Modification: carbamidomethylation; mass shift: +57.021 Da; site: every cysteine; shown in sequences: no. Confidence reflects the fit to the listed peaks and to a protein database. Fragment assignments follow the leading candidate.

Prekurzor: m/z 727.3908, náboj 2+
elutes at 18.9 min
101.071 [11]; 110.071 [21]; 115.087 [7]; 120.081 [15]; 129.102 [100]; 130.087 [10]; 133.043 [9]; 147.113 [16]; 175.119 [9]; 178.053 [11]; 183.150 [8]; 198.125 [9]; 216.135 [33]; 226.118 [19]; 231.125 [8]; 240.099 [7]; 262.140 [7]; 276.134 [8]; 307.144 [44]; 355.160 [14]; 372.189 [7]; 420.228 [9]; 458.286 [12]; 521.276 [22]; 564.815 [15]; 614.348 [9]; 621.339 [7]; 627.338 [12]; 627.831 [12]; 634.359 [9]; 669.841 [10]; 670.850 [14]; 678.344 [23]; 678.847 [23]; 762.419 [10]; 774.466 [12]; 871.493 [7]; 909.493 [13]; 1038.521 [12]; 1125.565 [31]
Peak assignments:
* 147.113 = y1
* 307.144 = y2
* 420.228 = y3
* 521.276 = y4
* 634.359 = y5
* 762.419 = y6
* 909.493 = y7
* 1038.521 = y8
* 1125.565 = y9
* 627.338 = y10(2+)
* 670.850 = y11(2+)
* 129.102 = y1-18
* 130.087 = y1-17
* 101.071 = Q immonium
* 120.081 = F immonium
* 133.043 = C(cam) immonium
Assignment: ISKSEFQITICK (almost certain)
Modified residues: only the fixed ones; Elemental formula: C64H108N16O20S; Calculated mass: 1452.7647 Da; Error: +1.6 ppm; Intensity explained: 53%; Cleavages seen: 11 of 11; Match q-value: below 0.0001

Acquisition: The protease used was trypsin. The data come from Orbitrap Exploris 480.